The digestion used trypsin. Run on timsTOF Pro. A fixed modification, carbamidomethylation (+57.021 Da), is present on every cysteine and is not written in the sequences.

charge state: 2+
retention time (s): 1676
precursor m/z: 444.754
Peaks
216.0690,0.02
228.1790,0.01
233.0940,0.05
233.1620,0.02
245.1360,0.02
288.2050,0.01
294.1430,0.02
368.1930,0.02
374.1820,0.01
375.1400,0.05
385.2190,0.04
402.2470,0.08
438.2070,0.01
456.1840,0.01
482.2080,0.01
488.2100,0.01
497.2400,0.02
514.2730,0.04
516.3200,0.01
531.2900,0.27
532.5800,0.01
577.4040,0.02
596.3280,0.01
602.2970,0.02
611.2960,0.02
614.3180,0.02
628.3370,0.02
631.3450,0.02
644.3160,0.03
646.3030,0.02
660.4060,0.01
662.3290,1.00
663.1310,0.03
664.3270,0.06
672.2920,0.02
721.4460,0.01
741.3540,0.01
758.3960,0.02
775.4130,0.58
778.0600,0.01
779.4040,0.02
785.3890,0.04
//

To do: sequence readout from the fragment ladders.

Precursor: m/z 444.754; charge: 2+; neutral mass: 887.493 Da.

Start at 19.018 (water plus a proton) and follow the y series from the C-terminus:
y2 288.2050: +269.1872 = maybe L/I + R; order not shown
y3 402.2470: +114.0420 = N
y4 531.2900: +129.0430 = E
y5 662.3290: +131.0390 = M
y6 775.4130: +113.0840 = L/I
MH+ minus the last y ion: 113.09 = L/I

From these steps alone: LLMEN[269.1872]. Read L as L or I.

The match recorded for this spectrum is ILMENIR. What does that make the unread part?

The gap of 269.1872 is IR, calculated 269.185.
Its calculated mass is 887.490 Da, and the precursor gives 887.493.

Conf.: 0.99
What each peak is: 288.2050 [y2], 385.2190 [y3-NH3], 402.2470 [y3], 531.2900 [y4], 644.3160 [y5-H2O], 662.3290 [y5], 758.3960 [y6-NH3], 775.4130 [y6]